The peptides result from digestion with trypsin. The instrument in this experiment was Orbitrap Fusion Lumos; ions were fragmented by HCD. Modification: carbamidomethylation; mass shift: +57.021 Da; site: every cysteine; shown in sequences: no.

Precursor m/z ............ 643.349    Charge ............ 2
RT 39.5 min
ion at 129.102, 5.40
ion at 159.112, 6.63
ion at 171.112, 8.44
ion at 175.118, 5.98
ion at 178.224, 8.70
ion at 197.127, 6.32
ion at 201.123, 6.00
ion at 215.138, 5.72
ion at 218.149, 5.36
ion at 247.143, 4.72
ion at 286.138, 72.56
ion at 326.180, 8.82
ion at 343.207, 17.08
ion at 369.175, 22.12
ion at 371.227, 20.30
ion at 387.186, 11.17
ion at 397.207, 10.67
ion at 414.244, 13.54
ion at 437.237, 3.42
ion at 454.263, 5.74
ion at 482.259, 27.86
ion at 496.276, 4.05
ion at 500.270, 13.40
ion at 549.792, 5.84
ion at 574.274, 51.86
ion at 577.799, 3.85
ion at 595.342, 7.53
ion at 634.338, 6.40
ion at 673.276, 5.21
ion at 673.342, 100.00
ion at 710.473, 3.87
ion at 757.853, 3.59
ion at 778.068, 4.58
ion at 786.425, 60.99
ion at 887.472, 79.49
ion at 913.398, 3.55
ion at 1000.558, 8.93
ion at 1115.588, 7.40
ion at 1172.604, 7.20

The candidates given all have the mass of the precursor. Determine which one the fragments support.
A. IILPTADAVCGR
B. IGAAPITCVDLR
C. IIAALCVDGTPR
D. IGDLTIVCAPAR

The peptide is IGDLTIVCAPAR (D).

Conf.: 0.99
Annotated peaks: 171.112 -> b2 | 175.118 -> y1 | 197.127 -> internal-LT-H2O | 215.138 -> internal-LT | 286.138 -> b3 | 326.180 -> y3-NH3 | 343.207 -> y3 | 387.186 -> internal-GDLT | 414.244 -> y4 | 482.259 -> b5-H2O | 500.270 -> b5 | 574.274 -> y5 | 577.799 -> y11-H2O++ | 595.342 -> b6-H2O | 634.338 -> prec-H2O++ | 673.342 -> y6 | 786.425 -> y7 | 887.472 -> y8 | 1000.558 -> y9 | 1115.588 -> y10 | 1172.604 -> y11